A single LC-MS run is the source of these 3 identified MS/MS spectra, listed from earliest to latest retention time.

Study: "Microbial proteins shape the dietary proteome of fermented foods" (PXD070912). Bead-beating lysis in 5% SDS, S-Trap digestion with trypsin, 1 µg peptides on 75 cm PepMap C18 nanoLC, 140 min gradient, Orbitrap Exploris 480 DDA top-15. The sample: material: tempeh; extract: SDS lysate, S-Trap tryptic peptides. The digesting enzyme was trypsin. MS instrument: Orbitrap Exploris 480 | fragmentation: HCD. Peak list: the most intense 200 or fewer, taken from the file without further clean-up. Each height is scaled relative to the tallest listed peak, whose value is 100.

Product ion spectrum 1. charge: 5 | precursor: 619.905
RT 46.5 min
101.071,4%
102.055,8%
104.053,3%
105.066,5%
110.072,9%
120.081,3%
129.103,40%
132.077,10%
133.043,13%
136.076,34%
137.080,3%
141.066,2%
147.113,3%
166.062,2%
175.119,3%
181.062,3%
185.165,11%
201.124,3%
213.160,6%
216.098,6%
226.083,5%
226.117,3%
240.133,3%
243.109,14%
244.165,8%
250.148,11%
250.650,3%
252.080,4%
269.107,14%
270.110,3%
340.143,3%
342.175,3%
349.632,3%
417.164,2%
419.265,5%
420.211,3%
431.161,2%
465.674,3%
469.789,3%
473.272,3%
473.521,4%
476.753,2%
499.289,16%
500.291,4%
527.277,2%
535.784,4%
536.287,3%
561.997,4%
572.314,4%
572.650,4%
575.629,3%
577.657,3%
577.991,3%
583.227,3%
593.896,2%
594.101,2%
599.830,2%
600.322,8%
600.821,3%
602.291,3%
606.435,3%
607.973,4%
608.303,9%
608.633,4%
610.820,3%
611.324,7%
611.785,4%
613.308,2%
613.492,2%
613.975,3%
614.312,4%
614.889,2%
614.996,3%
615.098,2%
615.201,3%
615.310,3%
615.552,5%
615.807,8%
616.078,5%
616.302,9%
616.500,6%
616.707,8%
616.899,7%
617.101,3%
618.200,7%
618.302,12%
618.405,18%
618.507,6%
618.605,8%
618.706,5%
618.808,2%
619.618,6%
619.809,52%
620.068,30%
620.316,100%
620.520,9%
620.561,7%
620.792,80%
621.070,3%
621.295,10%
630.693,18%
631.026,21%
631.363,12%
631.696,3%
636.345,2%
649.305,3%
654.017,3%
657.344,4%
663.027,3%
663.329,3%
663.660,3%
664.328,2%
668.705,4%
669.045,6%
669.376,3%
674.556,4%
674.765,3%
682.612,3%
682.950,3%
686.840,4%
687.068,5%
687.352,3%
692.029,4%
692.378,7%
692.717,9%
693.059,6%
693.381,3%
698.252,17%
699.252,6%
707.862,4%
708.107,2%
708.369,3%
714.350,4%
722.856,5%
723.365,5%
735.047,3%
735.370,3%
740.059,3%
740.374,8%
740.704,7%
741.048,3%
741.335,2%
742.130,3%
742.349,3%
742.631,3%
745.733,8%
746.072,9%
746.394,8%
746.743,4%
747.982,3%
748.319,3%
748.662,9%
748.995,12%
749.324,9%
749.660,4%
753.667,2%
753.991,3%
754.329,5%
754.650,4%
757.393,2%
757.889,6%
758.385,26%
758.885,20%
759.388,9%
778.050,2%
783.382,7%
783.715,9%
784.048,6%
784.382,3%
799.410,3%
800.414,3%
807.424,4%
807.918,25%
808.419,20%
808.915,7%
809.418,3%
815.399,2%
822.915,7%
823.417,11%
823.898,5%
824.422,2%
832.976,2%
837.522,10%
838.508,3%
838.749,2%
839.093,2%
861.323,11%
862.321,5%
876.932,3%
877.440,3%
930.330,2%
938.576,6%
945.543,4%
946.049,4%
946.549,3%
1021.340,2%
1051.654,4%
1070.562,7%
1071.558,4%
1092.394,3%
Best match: MHADQDYC[Carbamidomethyl]ANPQKYNHAITPLKPSAPK, very strong, 99%
Modifications: carbamidomethylation on C8
Bonds covered: 15 of 26
Order not fixed by the main ion series: M1-H2, D4-Q5, P11-Q12, K13-A17, P20-K22, P23-A25
Ions assigned:
101.071	imm. Q
104.053	imm. M
110.072	imm. H
129.103	y1-H2O
133.043	imm. C(cam)
136.076	imm. Y
137.080	imm. Y isotope
147.113	y1
244.165	y2
250.148	y5 2+
250.650	y5 2+ isotope
269.107	b2
270.110	b2 isotope
340.143	b3
349.632	b6 2+
419.265	y8 2+
431.161	b7 2+
469.789	y9 2+
499.289	y5
500.291	y5 isotope
583.227	b5
616.302	p-H2O 5+
616.500	p-NH3 5+
630.693	y17 3+
631.026	y17 3+ isotope
631.363	y17 3+ 2nd isotope
631.696	y17 3+ 3rd isotope
668.705	y18 3+
669.045	y18 3+ isotope
669.376	y18 3+ 2nd isotope
692.378	y19 3+
692.717	y19 3+ isotope
698.252	b6
699.252	b6 isotope
745.733	y20 3+
746.072	y20 3+ isotope
753.667	b19 3+
832.976	y15 2+
837.522	y8
861.323	b7
862.321	b7 isotope
938.576	y9
945.543	y17 2+
946.049	y17 2+ isotope
946.549	y17 2+ 2nd isotope
1021.340	b8
1051.654	y10
1092.394	b9

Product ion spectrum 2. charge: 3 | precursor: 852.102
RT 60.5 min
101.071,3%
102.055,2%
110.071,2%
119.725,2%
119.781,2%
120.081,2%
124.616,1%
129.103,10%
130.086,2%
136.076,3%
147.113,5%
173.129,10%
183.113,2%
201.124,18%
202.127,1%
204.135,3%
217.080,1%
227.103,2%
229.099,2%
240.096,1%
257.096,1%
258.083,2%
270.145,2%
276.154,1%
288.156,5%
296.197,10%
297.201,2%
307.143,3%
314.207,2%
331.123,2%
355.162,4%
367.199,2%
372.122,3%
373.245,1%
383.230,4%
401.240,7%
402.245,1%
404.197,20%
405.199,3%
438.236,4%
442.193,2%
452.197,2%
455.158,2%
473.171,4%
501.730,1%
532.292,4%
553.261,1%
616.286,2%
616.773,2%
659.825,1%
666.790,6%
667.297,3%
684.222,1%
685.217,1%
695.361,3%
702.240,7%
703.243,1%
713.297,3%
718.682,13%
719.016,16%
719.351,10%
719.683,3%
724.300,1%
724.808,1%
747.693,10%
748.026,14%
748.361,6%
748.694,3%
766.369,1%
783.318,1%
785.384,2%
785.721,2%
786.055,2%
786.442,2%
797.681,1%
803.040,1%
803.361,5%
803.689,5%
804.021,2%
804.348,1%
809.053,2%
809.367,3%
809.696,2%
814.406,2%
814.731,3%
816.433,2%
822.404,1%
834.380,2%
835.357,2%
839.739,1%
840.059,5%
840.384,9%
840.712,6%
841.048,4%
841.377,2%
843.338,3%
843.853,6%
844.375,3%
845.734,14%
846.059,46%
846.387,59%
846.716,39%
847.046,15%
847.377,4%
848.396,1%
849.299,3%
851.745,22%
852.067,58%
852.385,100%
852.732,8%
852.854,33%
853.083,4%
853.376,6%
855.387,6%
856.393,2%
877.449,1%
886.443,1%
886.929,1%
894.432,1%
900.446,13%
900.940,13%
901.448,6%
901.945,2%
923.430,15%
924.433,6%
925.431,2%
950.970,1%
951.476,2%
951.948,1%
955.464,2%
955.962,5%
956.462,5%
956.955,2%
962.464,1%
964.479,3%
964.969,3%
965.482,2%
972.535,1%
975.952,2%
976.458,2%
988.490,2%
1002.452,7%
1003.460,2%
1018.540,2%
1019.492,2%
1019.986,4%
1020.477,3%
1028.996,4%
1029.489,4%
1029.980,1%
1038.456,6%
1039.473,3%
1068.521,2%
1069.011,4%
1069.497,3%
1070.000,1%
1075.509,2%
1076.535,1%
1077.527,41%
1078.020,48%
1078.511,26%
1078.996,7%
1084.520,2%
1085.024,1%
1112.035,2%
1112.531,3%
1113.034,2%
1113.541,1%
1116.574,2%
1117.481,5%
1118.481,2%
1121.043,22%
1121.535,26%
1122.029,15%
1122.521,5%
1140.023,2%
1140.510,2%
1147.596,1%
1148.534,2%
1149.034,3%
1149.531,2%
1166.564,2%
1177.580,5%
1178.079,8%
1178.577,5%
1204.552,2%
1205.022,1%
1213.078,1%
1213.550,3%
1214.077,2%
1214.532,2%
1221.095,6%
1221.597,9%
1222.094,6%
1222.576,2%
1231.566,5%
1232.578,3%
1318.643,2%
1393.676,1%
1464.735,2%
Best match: ISISPEQPTHANLKDPIC[Carbamidomethyl]DAYGK, strong, 90%
Modifications: carbamidomethylation on C18
Bonds covered: 18 of 22
Order not fixed by the main ion series: P8-H10, N12-L13, P16-I17
Ions assigned:
101.071	imm. Q
102.055	imm. E
110.071	imm. H
129.103	y1-H2O
130.086	y1-NH3
136.076	imm. Y
147.113	y1
173.129	a2
183.113	b2-H2O
201.124	b2
202.127	b2 isotope
204.135	y2
227.103	int(PE)
270.145	int(SIS-H2O)
288.156	int(SIS)
296.197	b3-H2O
297.201	b3-H2O isotope
314.207	b3
355.162	int(PEQ)
367.199	y3
373.245	a4
383.230	b4-H2O
401.240	b4
402.245	b4 isotope
438.236	y4
442.193	int(SPEQ)
553.261	y5
713.297	y6
747.693	y20 3+
748.026	y20 3+ isotope
748.361	y20 3+ 2nd isotope
748.694	y20 3+ 3rd isotope
785.384	y21 3+
785.721	y21 3+ isotope
786.055	y21 3+ 2nd isotope
816.433	b15 2+
900.446	y16 2+
900.940	y16 2+ isotope
901.448	y16 2+ 2nd isotope
901.945	y16 2+ 3rd isotope
923.430	y8
924.433	y8 isotope
925.431	y8 2nd isotope
955.464	y17-H2O 2+
955.962	y17-NH3 2+
956.462	y17-NH3 2+ isotope
956.955	y17-NH3 2+ 2nd isotope
964.479	y17 2+
1019.986	y18-H2O 2+
1028.996	y18 2+
1029.489	y18 2+ isotope
1038.456	y9
1068.521	y19-H2O 2+
1069.011	y19-NH3 2+
1077.527	y19 2+
1078.020	y19 2+ isotope
1112.035	y20-H2O 2+
1112.531	y20-NH3 2+
1113.034	y20-NH3 2+ isotope
1113.541	y20-NH3 2+ 2nd isotope
1121.043	y20 2+
1121.535	y20 2+ isotope
1122.029	y20 2+ 2nd isotope
1122.521	y20 2+ 3rd isotope
1148.534	y10-H2O
1149.531	y10-H2O isotope
1166.564	y10
1177.580	y21 2+
1178.079	y21 2+ isotope
1178.577	y21 2+ 2nd isotope
1221.095	y22 2+
1221.597	y22 2+ isotope
1222.094	y22 2+ 2nd isotope
1393.676	y12
1464.735	y13

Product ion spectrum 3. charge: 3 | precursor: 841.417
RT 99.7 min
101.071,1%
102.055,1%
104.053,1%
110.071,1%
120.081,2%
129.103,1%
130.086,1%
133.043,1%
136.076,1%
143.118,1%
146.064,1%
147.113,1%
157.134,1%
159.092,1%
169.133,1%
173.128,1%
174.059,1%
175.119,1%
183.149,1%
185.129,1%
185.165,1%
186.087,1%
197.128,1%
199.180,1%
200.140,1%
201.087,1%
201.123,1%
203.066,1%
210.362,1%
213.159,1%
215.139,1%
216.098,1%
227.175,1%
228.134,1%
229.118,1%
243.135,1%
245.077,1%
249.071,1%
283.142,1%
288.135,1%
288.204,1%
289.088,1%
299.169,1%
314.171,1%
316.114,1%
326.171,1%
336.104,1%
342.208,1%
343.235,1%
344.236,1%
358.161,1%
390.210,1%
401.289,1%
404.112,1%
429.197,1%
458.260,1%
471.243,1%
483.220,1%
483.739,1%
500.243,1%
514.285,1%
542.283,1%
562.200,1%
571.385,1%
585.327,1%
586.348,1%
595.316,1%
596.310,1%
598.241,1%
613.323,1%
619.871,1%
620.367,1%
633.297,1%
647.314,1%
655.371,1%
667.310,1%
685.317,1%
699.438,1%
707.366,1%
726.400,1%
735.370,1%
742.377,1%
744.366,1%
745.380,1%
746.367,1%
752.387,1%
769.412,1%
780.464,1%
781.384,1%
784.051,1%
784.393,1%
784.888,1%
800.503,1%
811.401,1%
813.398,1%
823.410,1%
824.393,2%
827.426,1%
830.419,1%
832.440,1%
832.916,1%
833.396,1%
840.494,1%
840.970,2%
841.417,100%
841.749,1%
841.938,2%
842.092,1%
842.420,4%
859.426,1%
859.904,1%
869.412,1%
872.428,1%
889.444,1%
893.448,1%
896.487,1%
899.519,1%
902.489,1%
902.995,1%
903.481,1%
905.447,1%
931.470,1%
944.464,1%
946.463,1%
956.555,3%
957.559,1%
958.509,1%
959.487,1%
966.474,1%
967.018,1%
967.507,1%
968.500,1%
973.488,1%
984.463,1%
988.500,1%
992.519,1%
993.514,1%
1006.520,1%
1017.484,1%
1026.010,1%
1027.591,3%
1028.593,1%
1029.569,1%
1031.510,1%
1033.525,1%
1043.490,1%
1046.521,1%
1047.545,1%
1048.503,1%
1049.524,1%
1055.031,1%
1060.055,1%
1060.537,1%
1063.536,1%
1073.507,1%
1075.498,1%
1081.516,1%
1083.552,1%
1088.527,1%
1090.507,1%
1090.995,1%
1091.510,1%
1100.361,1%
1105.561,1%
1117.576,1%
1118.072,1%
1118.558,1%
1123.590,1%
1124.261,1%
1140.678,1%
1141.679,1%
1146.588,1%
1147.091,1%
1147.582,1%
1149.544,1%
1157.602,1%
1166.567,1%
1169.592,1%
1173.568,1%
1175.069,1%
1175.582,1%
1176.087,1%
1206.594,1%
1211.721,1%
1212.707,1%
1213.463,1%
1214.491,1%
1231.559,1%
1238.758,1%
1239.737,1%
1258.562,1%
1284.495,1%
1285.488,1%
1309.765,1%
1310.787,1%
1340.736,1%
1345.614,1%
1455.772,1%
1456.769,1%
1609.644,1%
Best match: [Acetyl]-MDDWEDEHIAPIDLTLKDPVK, strong, 90%
Modifications: acetylation on the N-terminus
Bonds covered: 16 of 20
Order not fixed by the main ion series: D6-E7, P11-D13, P19-V20
Ions assigned:
102.055	imm. E
104.053	imm. M
110.071	imm. H
129.103	y1-H2O
130.086	y1-NH3
146.064	a1
147.113	y1
159.092	imm. W
174.059	b1
289.088	b2
326.171	int(PID)
343.235	y3
344.236	y3 isotope
404.112	b3
458.260	y4
586.348	y5
619.871	y11 2+
620.367	y11 2+ isotope
699.438	y6
745.380	y19 3+
780.464	y14 2+
800.503	y7
902.489	y16 2+
902.995	y16 2+ isotope
958.509	y17-NH3 2+
967.018	y17 2+
1060.055	y18 2+
1090.507	b18 2+
1100.361	b8
1117.576	y19 2+
1118.072	y19 2+ isotope
1166.567	y20-NH3 2+
1175.069	y20 2+
1213.463	b9
1238.758	y11
1284.495	b10
1285.488	b10 isotope
1309.765	y12
1609.644	b13